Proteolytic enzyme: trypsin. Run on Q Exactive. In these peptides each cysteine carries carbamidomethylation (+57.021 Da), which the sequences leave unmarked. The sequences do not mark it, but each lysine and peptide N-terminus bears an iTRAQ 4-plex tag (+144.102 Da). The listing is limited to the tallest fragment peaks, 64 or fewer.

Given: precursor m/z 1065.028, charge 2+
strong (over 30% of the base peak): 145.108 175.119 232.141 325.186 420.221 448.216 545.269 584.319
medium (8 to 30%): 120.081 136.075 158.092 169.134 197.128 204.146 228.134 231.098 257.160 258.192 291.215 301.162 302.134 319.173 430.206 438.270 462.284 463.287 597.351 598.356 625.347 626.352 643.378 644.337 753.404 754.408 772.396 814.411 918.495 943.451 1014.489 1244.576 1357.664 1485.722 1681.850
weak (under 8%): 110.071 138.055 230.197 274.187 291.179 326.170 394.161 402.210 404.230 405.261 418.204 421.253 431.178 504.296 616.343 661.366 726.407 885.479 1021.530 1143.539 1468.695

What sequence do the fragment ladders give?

The uncharged mass of the precursor at m/z 1065.028 (2+) is 2128.041 Da.

We read the y series from the C-terminus, starting from water plus a proton (19.018):
y1 175.119: +156.101 = R
y2 274.187: +99.068 = V
y3 421.253: +147.066 = F
y4 584.319: +163.066 = Y
y6 814.411: +230.092 = perhaps E + T, or M + V (order unknown)
y7 943.451: +129.040 = E
y8 1014.489: +71.038 = A
y9 1143.539: +129.050 = E
y10 1244.576: +101.037 = T
y11 1357.664: +113.088 = L/I
y12 1485.722: +128.058 = Q
y14 1681.850: +196.128 = perhaps P + V (order unknown)
How far from the last y ion to MH+? 447.20 = a stretch of undetermined residues

b series from the N-terminal end, starting value H+ (1.007):
b1 232.141: +231.134 = S with the terminal +144.10
b2 319.173: +87.032 = S
b3 448.216: +129.043 = E
b4 545.269: +97.053 = P
b5 644.337: +99.068 = V
b6 772.396: +128.059 = Q
b7 885.479: +113.083 = L/I

Result: SSEPVQLTEAE[230.092]YFVR, incomplete where a mass is shown. L is written for L/I.

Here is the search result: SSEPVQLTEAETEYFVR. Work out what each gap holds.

TE accounts for the 230.092 gap (calc. 230.090).
Its calculated mass is 2128.045 Da, and the precursor gives 2128.041.

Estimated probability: 0.99
Labelled peaks: 120.081 is immonium F; 136.075 is immonium Y; 145.108 is tag ion; 158.092 is y1-NH3; 169.134 is internal-PV-CO; 175.119 is y1; 197.128 is internal-PV; 204.146 is a1; 228.134 is internal-VQ; 231.098 is internal-TE; 232.141 is b1; 257.160 is y2-NH3; 274.187 is y2; 291.179 is a2; 301.162 is b2-H2O; 302.134 is internal-TEA; 319.173 is b2; 325.186 is internal-PVQ; 326.170 is internal-EPV; 394.161 is internal-TEY; 404.230 is y3-NH3; 420.221 is a3; 421.253 is y3; 430.206 is b3-H2O; 431.178 is internal-TEAE; 438.270 is internal-PVQL; 448.216 is b3; 545.269 is b4; 584.319 is y4; 616.343 is a5; 644.337 is b5; 772.396 is b6; 814.411 is y6; 885.479 is b7; 943.451 is y7; 1014.489 is y8; 1143.539 is y9; 1244.576 is y10; 1357.664 is y11; 1468.695 is y12-NH3; 1485.722 is y12; 1681.850 is y14